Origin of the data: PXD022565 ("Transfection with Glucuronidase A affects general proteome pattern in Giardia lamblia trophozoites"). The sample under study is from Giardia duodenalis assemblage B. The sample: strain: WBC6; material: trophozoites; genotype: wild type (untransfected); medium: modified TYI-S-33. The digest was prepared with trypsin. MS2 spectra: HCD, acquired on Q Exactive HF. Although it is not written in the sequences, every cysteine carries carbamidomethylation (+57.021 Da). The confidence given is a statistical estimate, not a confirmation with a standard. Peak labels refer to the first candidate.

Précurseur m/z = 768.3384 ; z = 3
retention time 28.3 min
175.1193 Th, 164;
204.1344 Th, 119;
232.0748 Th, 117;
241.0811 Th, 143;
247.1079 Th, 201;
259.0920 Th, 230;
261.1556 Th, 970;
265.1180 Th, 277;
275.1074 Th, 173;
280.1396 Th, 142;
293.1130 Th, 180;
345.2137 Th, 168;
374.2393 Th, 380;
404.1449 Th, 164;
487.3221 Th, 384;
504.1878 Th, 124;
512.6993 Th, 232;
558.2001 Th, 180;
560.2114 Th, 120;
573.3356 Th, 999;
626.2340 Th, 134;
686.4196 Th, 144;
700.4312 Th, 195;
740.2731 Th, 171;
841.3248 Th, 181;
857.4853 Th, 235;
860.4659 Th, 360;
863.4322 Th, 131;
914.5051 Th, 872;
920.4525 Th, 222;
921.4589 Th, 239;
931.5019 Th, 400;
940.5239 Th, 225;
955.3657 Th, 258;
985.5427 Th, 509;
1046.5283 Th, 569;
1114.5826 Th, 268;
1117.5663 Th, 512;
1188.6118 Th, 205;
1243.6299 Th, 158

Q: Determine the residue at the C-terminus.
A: K, that is, lysine.

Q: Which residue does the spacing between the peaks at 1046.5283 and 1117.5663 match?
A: With a residue mass of 71.0371, alanine (A) matches the gap of 71.0380.

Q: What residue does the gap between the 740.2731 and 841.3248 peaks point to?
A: Difference 101.0517, in line with threonine (T) (residue mass 101.0477).

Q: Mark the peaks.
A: y2 204.1344; y3 261.1556; y4 374.2393; y5 487.3221; y7 700.4312; y8 860.4659; y9 931.5019; y10 1046.5283; y11 1117.5663; y12 1188.6118; b3 280.1396; b6 626.2340; b7 740.2731; b8 841.3248; b9 955.3657; b10 2+ 558.2001; int CA 232.0748

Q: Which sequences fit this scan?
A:
1) AAHCADNTNCAADACNVLIGGK: near certain, 99%
Apparently also in the isolation window: EYEEAGGNIPSTIR/2 at m/z 768.37, with y1 175.1193; b2 293.1130; y5 573.3356; y6 686.4196; y8 857.4853; y9 914.5051; y10 985.5427; y11 1114.5826; y12 1243.6299